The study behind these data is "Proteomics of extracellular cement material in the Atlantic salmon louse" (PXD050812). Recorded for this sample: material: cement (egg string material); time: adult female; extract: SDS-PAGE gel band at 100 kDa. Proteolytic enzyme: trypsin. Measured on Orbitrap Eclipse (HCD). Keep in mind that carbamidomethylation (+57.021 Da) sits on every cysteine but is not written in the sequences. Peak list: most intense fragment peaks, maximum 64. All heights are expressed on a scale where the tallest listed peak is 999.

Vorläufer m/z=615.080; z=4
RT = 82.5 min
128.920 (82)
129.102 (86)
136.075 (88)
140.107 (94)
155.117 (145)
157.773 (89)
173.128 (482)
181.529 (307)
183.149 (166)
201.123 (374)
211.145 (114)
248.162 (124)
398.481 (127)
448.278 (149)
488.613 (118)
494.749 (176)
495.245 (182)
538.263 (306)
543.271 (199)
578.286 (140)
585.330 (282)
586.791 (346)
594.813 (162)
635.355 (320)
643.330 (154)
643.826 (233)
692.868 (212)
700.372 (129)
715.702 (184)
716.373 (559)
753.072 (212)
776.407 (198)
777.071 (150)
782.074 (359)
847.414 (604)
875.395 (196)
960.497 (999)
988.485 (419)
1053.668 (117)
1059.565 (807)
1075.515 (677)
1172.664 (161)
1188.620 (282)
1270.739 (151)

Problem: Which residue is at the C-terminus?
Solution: Lysine, written K.

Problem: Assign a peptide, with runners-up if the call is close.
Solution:
1. LSIQRPSYENPLVLMMHSLTK (0.99)

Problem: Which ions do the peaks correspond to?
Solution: 960.497 -> y8; 1059.565 -> y9; 847.414 -> y7; 716.373 -> y6; 173.128 -> a2; 201.123 -> b2; 782.074 -> y20^3; 635.355 -> y11^2; 585.330 -> y5; 643.826 -> b11^2 M+1; 753.072 -> y19^3; 183.149 -> int(PL-CO); 1172.664 -> y10; 643.330 -> b11^2; 448.278 -> y4; 248.162 -> y2; 211.145 -> int(PL); 136.075 -> imm. Y; 129.102 -> y1-H2O

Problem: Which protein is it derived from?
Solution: Putative LOC100868636 [Apis florea] (A0A0K2U232), residues 909 to 929 (shared; other genes: 1).

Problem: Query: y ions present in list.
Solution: y2, y4, y5, y6, y7, y8, y9, y10, y11, y19 and y20.